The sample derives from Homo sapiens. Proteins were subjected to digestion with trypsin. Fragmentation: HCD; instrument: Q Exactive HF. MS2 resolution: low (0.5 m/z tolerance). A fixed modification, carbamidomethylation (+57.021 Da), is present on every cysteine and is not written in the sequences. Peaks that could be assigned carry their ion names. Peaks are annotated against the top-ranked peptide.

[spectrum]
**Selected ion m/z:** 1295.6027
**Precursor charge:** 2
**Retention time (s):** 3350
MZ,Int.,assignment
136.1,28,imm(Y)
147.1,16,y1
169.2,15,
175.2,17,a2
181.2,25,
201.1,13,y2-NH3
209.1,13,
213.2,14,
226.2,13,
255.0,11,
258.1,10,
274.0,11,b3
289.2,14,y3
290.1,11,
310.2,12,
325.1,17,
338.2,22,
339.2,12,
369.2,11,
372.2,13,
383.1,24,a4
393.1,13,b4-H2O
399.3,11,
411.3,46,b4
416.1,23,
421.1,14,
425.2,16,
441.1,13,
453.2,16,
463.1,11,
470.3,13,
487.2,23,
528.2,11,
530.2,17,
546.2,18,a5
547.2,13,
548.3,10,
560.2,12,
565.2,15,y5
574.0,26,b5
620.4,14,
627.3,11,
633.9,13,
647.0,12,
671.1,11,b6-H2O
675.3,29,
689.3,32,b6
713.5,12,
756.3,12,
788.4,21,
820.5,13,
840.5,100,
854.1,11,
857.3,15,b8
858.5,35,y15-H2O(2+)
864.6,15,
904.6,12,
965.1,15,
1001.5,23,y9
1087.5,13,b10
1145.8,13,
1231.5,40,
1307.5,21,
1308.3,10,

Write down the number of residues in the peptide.
It contains 23 residues.

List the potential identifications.
#1 TTAHYDPATEEFIIHSPDFEAAK [secure, 99%]

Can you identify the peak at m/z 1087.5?
It is b10 at m/z 1087.5: the first 10 residues (TTAHYDPATE), charge 1+.

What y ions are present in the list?
y1, y3, y5 and y9.

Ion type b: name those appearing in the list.
b3, b4, b5, b6, b8 and b10.